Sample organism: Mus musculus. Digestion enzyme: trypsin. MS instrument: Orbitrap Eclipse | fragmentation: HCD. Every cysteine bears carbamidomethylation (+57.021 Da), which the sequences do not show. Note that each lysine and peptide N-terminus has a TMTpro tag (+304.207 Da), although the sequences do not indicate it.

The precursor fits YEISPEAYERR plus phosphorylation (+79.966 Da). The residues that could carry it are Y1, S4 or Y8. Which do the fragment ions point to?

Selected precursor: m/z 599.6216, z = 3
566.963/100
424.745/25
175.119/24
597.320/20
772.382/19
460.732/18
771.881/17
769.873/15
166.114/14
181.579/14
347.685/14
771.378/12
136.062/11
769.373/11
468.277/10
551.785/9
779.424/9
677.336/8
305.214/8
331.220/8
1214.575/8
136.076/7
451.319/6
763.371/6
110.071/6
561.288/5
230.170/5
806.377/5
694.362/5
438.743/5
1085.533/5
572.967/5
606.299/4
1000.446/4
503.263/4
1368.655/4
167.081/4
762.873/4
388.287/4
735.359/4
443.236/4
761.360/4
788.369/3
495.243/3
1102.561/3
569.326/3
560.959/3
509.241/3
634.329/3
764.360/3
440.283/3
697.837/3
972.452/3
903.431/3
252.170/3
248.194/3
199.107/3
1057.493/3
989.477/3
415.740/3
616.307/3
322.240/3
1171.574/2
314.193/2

The site turns out to be S4: YEIS(ph)PEAYERR. Putting the modification on S4 matches b1 at 468.277 and b2 at 597.320; putting it on Y1 does not. Compatible with y5^2 at 347.685, y7^2 at 460.732 and y5 at 694.362: S4. Not compatible: Y8.

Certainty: 0.99
Annotation: 175.119 y1, 331.220 y2, 166.114 y2^2, 694.362 y5, 347.685 y5^2, 460.732 y7^2, 468.277 b1, 597.320 b2, 314.193 y2-NH3, 443.236 y3-NH3, 606.299 y4-NH3, 677.336 y5-NH3, 806.377 y6-NH3, 903.431 y7-NH3, 989.477 y8-H3PO4, 495.243 y8-H3PO4^2, 1102.561 y9-H3PO4, 551.785 y9-H3PO4^2, 616.307 y10-H3PO4^2, 779.424 b4-H3PO4, 1368.655 b9-H3PO4, 440.283 a1, 569.326 a2, 566.963 precursor-H3PO4^3, 136.076 imm. Y, 305.214 cleaved tag